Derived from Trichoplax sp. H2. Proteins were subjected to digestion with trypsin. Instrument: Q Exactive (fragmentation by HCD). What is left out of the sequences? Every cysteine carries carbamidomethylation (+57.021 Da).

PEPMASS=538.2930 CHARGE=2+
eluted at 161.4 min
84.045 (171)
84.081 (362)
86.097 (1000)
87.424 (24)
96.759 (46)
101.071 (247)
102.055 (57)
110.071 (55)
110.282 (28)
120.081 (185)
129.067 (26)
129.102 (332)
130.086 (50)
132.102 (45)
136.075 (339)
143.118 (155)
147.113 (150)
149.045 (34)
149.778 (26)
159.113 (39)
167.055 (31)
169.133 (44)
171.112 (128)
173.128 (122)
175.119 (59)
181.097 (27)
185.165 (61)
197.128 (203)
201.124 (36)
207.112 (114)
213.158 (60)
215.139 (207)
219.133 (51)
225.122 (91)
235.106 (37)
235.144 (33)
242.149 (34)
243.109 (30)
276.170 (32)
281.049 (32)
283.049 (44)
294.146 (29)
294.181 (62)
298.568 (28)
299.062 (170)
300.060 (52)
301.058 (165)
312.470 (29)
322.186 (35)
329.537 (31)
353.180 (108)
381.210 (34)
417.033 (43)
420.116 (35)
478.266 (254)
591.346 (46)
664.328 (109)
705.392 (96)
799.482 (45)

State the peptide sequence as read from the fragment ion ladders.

From precursor m/z 538.2930 and charge 2+, the neutral mass comes to 1074.571 Da.

y series | from C-terminus | start H2O + H+ (19.018):
y1 147.113: +128.095 = K
y2 294.181: +147.068 = F
y3 381.210: +87.029 = S
y4 478.266: +97.056 = P
y5 591.346: +113.080 = L/I
y6 705.392: +114.046 = N
Gap from the last y ion to MH+: 370.19 = a stretch that the mass alone does not identify

These singly charged ions give only part of the sequence: [gap 370.19]NLPSFK. L is written for L/I.

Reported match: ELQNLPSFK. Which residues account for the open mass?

ELQ accounts for the 370.19 gap (calc. 370.185).
Its calculated mass is 1074.571 Da, and the precursor gives 1074.571.

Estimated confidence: confident
Assignments: 84.045 [immonium E-18] | 84.081 [immonium K-17] | 86.097 [immonium L/I] | 101.071 [immonium Q] | 102.055 [a1] | 120.081 [immonium F] | 129.102 [y1-18] | 130.086 [y1-17] | 147.113 [y1] | 215.139 [a2] | 225.122 [b2-18] | 276.170 [y2-18] | 294.181 [y2] | 353.180 [b3-18] | 381.210 [y3] | 478.266 [y4] | 591.346 [y5] | 705.392 [y6]